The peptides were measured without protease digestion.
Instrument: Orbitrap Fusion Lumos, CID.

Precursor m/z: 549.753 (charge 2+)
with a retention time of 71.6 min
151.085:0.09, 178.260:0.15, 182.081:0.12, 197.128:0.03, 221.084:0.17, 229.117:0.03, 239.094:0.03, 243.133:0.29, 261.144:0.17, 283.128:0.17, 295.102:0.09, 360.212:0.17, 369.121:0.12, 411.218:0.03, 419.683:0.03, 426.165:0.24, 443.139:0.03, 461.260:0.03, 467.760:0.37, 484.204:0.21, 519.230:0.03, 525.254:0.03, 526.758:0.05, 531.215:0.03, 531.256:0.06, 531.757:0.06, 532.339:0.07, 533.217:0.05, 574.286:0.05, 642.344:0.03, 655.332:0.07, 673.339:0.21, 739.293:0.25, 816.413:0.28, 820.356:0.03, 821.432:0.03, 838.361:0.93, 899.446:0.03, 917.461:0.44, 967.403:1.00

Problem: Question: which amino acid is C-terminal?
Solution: That is leucine or isoleucine (L/I).

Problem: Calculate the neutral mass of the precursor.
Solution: 1097.491 Da = 2 × (m/z − 1.00728).

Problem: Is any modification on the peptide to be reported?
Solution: Nope.

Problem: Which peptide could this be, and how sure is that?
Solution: FYDPDTVEL (confident, 99%)

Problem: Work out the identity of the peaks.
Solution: 967.403 [b_8] | 838.361 [b_7] | 243.133 [y_2-H2O] | 739.293 [b_6] | 426.165 [b_3] | 673.339 [y_6] | 360.212 [y_3] | 261.144 [y_2] | 655.332 [y_6-H2O] | 820.356 [b_7-H2O] | 461.260 [y_4] | 229.117 [int VE]
Apparently also in the isolation window: APLYEEITY, 2+, precursor 549.77. Ions: 182.081 [y_1] | 283.128 [y_2] | 525.254 [y_4] | 574.286 [b_5] | 816.413 [b_7] | 917.461 [b_8]